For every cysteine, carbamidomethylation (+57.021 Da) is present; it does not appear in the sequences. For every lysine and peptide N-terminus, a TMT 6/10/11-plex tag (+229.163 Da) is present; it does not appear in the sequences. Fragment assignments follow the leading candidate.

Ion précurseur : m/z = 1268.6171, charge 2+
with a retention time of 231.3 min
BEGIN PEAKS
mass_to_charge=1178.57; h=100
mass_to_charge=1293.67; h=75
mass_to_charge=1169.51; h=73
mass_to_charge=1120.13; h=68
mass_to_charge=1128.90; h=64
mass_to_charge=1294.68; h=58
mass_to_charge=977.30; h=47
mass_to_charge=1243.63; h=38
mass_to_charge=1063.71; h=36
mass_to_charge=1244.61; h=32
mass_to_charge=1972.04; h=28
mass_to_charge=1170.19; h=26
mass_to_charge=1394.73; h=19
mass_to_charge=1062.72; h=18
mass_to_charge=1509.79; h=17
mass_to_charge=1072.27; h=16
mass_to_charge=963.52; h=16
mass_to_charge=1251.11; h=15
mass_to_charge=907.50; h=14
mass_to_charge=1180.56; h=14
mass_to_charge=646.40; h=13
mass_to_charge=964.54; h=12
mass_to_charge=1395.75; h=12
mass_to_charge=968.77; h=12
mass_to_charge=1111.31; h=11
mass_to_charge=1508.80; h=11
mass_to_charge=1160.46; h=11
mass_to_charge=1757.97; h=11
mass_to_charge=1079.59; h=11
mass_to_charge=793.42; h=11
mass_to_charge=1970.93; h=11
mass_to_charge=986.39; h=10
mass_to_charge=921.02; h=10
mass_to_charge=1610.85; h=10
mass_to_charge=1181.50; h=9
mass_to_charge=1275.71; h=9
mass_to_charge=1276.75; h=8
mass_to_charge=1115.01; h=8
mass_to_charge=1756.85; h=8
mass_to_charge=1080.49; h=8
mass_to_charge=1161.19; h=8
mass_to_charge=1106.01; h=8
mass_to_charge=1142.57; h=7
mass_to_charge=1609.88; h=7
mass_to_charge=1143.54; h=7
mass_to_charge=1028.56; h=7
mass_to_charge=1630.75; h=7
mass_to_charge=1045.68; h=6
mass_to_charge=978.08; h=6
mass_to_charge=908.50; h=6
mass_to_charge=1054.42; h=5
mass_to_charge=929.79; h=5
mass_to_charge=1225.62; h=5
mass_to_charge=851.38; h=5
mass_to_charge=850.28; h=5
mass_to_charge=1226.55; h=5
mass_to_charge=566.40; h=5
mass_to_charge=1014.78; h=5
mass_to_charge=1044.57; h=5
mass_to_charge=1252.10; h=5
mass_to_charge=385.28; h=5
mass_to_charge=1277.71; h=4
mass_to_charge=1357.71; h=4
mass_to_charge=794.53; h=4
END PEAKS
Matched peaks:
y5+	566.40
y9+	1028.56
y10+	1142.57
y11+	1243.63
b4+	646.40
b5+	793.42
b6+	907.50
b7+	964.54
b8+	1079.59
b9+	1180.56
b10+	1293.67
b11+	1394.73
b12+	1508.80
b13+	1609.88
b14+	1756.85
b16+	1970.93
y11-H2O+	1225.62
b10-H2O+	1275.71
b5+ isotope	794.53
b6+ isotope	908.50
b8+ isotope	1080.49
b9+ isotope	1181.50
y11+ isotope	1244.61
b10-H2O+ isotope	1276.75
b10+ isotope	1294.68
b11+ isotope	1395.75
b14+ isotope	1757.97
Shortlist:
#1 SVTEFNGDTITNTM[Oxidation]TLGDIVY [99%]
Modifications: oxidation on M14
Molecular formula: C107[13C]4H175N24[15N]O40S
Mass error: -2.2 ppm
Share of listed intensity explained: 38%
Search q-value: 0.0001
Protein: Fatty acid-binding protein, liver (Fabp1, P02692)
Position in protein: 100-120
Protein's organism: Rattus norvegicus
Residues whose order the peaks leave open: S1-E4, T15-L16, G17-Y21

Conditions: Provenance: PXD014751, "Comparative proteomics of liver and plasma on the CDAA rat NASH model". Biological source: Rattus norvegicus. Sample details: strain: Han Wistar (RjHan:WI); time: 12 weeks on diet; diet: CDAA and CSAA animals mixed in one TMT plex. Proteolytic enzyme: trypsin. The fragmentation method was CID, and the measurements were made on Orbitrap Fusion Lumos. Fragments were measured at unit resolution, so match them within 0.5 m/z.